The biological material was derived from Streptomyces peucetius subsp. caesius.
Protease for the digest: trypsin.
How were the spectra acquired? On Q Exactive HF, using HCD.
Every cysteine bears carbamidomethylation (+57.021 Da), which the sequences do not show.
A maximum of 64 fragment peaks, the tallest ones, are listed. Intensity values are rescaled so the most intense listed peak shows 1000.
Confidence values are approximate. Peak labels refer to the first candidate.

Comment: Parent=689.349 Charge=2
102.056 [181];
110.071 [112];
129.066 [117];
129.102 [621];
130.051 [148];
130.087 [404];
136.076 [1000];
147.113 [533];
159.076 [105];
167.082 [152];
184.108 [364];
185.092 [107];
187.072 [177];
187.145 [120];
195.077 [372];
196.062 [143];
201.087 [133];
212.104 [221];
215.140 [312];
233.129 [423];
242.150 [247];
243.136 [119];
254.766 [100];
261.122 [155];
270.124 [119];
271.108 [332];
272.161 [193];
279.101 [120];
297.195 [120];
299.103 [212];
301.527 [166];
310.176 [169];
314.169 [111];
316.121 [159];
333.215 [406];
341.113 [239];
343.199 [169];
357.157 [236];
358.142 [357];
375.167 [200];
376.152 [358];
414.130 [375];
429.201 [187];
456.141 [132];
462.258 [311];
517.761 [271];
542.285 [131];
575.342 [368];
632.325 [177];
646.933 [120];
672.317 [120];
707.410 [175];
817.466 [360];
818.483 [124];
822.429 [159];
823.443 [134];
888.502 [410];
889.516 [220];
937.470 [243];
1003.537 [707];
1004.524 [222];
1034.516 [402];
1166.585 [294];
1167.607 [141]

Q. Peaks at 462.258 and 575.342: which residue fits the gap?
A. Gap of 113.084 observed, consistent with residue mass 113.084 for leucine or isoleucine (L/I).

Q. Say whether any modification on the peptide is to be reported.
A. Negative.

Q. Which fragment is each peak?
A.
ion	m/z
y1+	147.113
y3+	333.215
y4+	462.258
y5+	575.342
y7+	817.466
y8+	888.502
y9+	1003.537
y10+	1166.585
y11++	632.325
b2+	212.104
b3+	375.167
y1-H2O+	129.102
y1-NH3+	130.087
b2-NH3+	195.077
b3-H2O+	357.157
b3-NH3+	358.142
a2+	184.108
int(DA-CO)	159.076
int(DA)	187.072
int(AE)	201.087
int(EL-CO)	215.140
int(PY-CO)	233.129
int(EL)	243.136
int(PY)	261.122
int(AEL)	314.169
int(PYD)	376.152
int(DAEL)	429.201
imm. E	102.056
imm. Y	136.076

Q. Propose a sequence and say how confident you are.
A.
1) NPYDAELIESVK: confident